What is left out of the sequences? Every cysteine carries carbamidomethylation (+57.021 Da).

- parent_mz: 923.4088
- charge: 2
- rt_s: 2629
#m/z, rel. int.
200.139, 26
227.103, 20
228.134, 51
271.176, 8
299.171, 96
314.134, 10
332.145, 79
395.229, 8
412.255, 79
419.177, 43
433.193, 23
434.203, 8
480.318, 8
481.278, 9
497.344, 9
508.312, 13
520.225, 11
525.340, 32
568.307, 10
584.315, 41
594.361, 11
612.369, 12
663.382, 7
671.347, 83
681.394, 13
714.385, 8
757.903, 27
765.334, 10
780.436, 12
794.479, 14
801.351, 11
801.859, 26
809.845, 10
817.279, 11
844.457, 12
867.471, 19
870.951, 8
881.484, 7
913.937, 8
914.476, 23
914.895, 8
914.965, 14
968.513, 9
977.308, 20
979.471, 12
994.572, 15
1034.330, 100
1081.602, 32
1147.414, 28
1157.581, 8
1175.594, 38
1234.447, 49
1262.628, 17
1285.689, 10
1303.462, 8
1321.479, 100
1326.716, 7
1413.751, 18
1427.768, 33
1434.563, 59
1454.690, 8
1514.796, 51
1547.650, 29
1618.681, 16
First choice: NLALLSSLGCCHGAEDE (99%)
PTMs: only the fixed ones | Elemental formula: C74H120N22O29S2 | Calculated mass: 1844.8033 Da | Mass error: -0.1 ppm | Matched intensity: 51% | Neutral mass: 1844.803 Da | Order not shown by the fragments: N1-L2, C11-A14, E15-E17
Peak annotations: 1321.48 [y12], 1034.33 [y9], 299.17 [b3], 412.26 [b4], 1434.56 [y13], 228.13 [b2], 1234.45 [y11], 525.34 [b5], 1547.65 [y14], 1147.41 [y10], 200.14 [a2], 977.31 [y8], 1618.68 [y15], 794.48 [b8-18], 681.39 [b7-18], 508.31 [b5-17], 612.37 [b6], 594.36 [b6-18], 817.28 [y7], 809.85 [y15^2+], 497.34 [a5], 395.23 [b4-17], 271.18 [a3], 1303.46 [y12-18], 914.90 [precursor-17^2+], 1454.69 [b14]

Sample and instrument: Sample conditions: run type: standard. For these spectra the fragmentation method was HCD. No biological sample was used; the peptides were synthesised.